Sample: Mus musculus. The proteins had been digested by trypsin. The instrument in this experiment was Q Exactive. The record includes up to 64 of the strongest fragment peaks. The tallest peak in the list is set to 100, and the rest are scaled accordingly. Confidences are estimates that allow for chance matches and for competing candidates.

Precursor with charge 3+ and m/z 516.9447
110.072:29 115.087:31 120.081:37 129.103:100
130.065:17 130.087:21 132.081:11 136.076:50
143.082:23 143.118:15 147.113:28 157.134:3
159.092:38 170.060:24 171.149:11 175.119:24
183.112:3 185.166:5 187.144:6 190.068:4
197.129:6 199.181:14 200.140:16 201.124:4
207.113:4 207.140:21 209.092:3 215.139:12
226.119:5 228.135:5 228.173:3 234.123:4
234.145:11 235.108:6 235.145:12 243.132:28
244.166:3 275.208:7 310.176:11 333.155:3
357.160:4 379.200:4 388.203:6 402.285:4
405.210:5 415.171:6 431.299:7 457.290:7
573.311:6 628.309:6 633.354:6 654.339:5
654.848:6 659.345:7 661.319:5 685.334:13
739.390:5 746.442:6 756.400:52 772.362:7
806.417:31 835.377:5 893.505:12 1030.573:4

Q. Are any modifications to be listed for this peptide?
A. No, none.

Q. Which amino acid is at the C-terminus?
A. Residue: lysine (K).

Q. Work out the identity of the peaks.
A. y1 +K = 147.113 | y2 +K = 275.208 | y4 +GV = 431.299 | y6 +SD = 633.354 | y7 +I = 746.442 | y8 +F = 893.505 | y9 +H = 1030.573 | y11²⁺ +YN = 654.339 | y13²⁺ +AV = 739.390 | b2 +AA = 143.082 | b4 +VY = 405.210 | y1-H2O = 129.103 | y1-NH3 = 130.087 | a2 = 115.087 | int YNH = 415.171 | immonium H = 110.072 | immonium F = 120.081 | immonium Y = 136.076

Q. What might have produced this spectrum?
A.
1. AAVYNHFISDGVKK [99%]